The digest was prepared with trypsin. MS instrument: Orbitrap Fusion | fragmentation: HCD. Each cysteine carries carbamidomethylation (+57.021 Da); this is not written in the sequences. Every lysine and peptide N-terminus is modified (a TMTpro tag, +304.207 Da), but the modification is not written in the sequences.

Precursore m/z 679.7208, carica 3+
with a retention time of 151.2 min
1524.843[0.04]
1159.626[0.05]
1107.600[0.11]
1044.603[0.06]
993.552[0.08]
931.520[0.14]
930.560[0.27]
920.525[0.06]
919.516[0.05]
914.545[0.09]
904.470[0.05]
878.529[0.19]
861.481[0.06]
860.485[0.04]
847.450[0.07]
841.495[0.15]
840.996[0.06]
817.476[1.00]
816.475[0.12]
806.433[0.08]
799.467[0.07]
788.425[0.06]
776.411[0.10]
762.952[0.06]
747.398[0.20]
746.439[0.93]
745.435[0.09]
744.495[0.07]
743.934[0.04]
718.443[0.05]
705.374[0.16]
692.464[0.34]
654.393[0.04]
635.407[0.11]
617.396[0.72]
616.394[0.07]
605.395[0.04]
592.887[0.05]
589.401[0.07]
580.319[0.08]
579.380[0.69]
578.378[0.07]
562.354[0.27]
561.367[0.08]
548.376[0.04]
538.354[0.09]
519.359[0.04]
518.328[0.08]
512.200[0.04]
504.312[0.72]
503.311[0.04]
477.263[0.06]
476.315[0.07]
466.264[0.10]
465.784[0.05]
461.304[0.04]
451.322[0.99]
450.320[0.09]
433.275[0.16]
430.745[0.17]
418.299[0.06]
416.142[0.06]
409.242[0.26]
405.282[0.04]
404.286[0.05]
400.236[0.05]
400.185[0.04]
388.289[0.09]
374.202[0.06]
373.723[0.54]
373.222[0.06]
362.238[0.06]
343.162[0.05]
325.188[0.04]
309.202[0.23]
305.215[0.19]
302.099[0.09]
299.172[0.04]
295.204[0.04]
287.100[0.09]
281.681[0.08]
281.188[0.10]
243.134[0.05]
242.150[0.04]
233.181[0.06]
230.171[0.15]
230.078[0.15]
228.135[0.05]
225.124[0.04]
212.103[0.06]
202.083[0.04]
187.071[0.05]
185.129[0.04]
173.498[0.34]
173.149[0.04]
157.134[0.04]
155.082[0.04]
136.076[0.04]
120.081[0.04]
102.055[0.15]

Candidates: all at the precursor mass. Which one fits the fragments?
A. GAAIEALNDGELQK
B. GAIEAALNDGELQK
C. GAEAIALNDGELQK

Result: A, GAAIEALNDGELQK.

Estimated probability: 99%
Ion assignments: 102.055 imm E | 157.134 int. AI-CO | 185.129 int. AI | 187.071 int. GE | 202.083 int. ND-CO | 225.124 int. IE-H2O | 228.135 int. LN | 230.078 int. ND | 242.150 int. LQ | 243.134 int. IE | 281.681 y2-NH3++ | 287.100 int. NDG | 299.172 int. ALN | 302.099 int. DGE | 305.215 intact tag | 343.162 int. LND | 362.238 b1 | 400.185 int. LNDG | 405.282 a2 | 416.142 int. NDGE | 433.275 b2 | 451.322 y1 | 476.315 a3 | 504.312 b3 | 561.367 y2-H2O | 562.354 y2-NH3 | 579.380 y2 | 589.401 a4 | 617.396 b4 | 692.464 y3 | 718.443 a5 | 746.439 b5 | 799.467 b6-H2O | 817.476 b6 | 878.529 y5 | 930.560 b7 | 993.552 y6 | 1044.603 b8 | 1107.600 y7 | 1159.626 b9